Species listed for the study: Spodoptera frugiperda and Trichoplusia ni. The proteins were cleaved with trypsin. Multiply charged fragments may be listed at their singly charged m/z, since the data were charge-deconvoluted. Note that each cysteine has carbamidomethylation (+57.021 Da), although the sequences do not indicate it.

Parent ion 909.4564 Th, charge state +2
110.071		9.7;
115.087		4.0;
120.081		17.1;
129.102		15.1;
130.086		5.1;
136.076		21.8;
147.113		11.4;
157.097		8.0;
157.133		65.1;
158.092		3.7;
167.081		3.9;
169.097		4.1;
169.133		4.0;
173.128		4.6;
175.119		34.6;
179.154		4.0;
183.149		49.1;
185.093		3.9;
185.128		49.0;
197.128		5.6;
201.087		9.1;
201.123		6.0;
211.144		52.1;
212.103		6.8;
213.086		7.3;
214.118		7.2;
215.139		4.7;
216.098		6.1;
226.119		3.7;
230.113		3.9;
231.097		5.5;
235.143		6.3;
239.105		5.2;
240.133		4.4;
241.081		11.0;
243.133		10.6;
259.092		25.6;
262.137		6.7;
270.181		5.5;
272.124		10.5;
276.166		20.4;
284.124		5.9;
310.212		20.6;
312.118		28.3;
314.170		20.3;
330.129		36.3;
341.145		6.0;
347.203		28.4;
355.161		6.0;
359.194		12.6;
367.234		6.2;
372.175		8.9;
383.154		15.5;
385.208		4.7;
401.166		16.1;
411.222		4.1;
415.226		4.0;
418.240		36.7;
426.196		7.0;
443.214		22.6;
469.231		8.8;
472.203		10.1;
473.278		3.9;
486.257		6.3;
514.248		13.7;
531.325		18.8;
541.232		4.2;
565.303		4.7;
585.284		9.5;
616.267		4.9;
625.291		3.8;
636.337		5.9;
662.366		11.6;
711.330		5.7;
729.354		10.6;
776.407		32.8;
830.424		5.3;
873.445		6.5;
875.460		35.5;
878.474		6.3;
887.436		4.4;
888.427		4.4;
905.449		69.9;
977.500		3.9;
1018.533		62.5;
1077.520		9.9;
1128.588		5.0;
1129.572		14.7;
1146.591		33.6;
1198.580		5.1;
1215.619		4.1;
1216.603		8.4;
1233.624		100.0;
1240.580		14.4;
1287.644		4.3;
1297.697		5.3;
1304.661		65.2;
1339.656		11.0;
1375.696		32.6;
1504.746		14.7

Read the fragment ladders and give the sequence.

The precursor is at m/z 909.4564, its charge is 2+, and its neutral mass is 1816.898 Da.

Starting from water plus a proton (19.018), the y series reads from the C-terminus:
y1 175.119: +156.101 = R
y2 276.166: +101.047 = T
y3 347.203: +71.037 = A
y4 418.240: +71.037 = A
y5 531.325: +113.085 = L/I
y6 662.366: +131.041 = M
y7 776.407: +114.041 = N
y8 905.449: +129.042 = E
y9 1018.533: +113.084 = L/I
y10 1146.591: +128.058 = Q
y11 1233.624: +87.033 = S
y12 1304.661: +71.037 = A
y13 1375.696: +71.035 = A
y14 1504.746: +129.050 = E
From the last y ion up to MH+: 313.16 = a gap of unknown composition

b fragments, read from the N-terminus, starting with one proton (1.007):
b2 185.128: +184.121 = maybe A + L/I; order not shown
b3 314.170: +129.042 = E
b4 443.214: +129.044 = E
b5 514.248: +71.034 = A
b6 585.284: +71.036 = A

Together the steps give [184.121 Da]EEAASQLENMLAATR, with each open stretch written as its mass. Leu and Ile weigh the same, so both are written L.

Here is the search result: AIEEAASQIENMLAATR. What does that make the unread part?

184.121: AI, 184.121 by calculation
The whole peptide comes to 1816.899 Da, against 1816.898 measured.

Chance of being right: 99%
Peak identities:
* 157.13 = a2
* 158.09 = y1-NH3
* 175.12 = y1
* 185.13 = b2
* 201.09 = int. EA
* 212.10 = int. AAS-H2O
* 215.14 = int. IE-CO
* 216.10 = int. SQ
* 230.11 = int. AAS
* 231.10 = int. EE-CO
* 241.08 = int. EE-H2O
* 243.13 = int. IE
* 259.09 = int. EE
* 272.12 = int. EAA
* 276.17 = y2
* 312.12 = int. EEA-H2O
* 314.17 = b3
* 330.13 = int. EEA
* 347.20 = y3
* 372.18 = int. IEE
* 401.17 = int. EEAA
* 418.24 = y4
* 443.21 = b4
* 486.26 = a5
* 514.25 = b5
* 531.33 = y5
* 585.28 = b6
* 662.37 = y6
* 776.41 = y7
* 887.44 = y8-H2O
* 888.43 = y8-NH3
* 905.45 = y8
* 1018.53 = y9
* 1128.59 = y10-H2O
* 1129.57 = y10-NH3
* 1146.59 = y10
* 1215.62 = y11-H2O
* 1216.60 = y11-NH3
* 1233.62 = y11
* 1287.64 = y12-NH3
* 1304.66 = y12
* 1375.70 = y13
* 1504.75 = y14